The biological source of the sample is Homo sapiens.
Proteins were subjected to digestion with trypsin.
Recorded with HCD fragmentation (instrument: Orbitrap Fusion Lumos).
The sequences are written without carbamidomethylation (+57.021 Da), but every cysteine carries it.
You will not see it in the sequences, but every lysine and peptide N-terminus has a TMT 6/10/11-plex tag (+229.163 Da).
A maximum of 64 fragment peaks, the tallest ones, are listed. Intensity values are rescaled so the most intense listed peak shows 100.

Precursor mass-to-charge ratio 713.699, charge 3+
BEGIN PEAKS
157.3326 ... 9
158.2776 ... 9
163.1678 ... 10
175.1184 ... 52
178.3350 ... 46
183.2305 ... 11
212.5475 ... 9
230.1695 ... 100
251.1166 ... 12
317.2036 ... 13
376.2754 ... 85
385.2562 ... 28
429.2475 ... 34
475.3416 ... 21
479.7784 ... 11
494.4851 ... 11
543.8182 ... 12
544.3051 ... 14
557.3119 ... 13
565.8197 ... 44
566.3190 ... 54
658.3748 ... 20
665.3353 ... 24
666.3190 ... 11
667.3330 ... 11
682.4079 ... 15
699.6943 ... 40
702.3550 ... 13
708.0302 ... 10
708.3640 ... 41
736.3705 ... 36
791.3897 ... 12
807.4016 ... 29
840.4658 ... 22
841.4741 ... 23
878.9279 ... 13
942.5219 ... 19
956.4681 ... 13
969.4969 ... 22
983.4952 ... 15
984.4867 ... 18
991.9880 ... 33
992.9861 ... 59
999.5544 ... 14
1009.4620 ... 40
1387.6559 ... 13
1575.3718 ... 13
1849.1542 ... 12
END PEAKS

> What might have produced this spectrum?
SSSSSAASDTATSTQRPLR - 99%

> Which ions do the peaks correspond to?
175.1184 y1
385.2562 y3
429.2475 y7^2+
479.7784 y8^2+
565.8197 y10^2+
702.3550 y13^2+
317.2036 b1
665.3353 b5
736.3705 b6
807.4016 b7
1009.4620 b9
840.4658 y7-NH3
557.3119 y10-NH3^2+
708.0302 parent-NH3^3+
230.1695 tag ion
566.3190 y10^2+ isotope
841.4741 y7-NH3 isotope

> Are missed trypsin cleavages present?
No site was missed.

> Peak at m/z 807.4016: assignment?
That peak, m/z 807.4016, is b7: the first 7 residues (SSSSSAA), charge 1+.